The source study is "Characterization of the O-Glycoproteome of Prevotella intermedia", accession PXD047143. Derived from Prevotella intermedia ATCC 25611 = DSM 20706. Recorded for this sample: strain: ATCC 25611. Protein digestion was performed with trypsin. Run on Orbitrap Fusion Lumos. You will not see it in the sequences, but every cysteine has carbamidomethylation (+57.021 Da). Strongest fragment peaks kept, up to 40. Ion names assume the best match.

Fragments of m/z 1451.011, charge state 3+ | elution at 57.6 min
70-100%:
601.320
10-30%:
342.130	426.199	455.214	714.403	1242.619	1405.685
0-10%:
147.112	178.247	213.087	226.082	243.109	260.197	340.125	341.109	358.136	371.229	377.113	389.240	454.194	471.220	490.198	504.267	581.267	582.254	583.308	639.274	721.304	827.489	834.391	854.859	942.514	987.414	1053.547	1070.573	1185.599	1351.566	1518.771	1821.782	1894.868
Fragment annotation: 147.11 y1 +K | 260.20 y2 +L | 389.24 y3 +E | 504.27 y4 +D | 601.32 y5 +P | 714.40 y6 +L | 827.49 y7 +L | 942.51 y8 +D | 1070.57 y9 +Q | 1185.60 y10 +D | 1242.62 y11 +G | 1405.69 y12 +Y | 1518.77 y13 +L | 1894.87 y16 +DNM[Oxidation] | 243.11 b2 +QN | 358.14 b3 +D | 471.22 b4 +I | 371.23 y3-18 | 583.31 y5-18 | 1053.55 y9-17 | 226.08 b2-17 | 340.13 b3-18 | 341.11 b3-17 | 454.19 b4-17 | 581.27 b5-18 | 582.25 b5-17 | 639.27 b6-17 | 987.41 b9-18 | 1351.57 b12-17 | 854.86 b15-17(2+) | 1821.78 b16-17 | 213.09 internal PD | 342.13 internal PDE | 377.11 internal DNM[Oxidation] | 455.21 internal LPDE | 490.20 internal IDNM[Oxidation] | 721.30 internal PEHGNW
Sequences that fit:
1. QNDIQGYGEPEHGNWITGISFIDNM[Oxidation]LYGDQDLLPDELK	90%
Monoisotopic mass: 4350.0063 Da
Explained intensity: 94%
Order taken from the database: Q1-N2, Q5-I22, D23-M25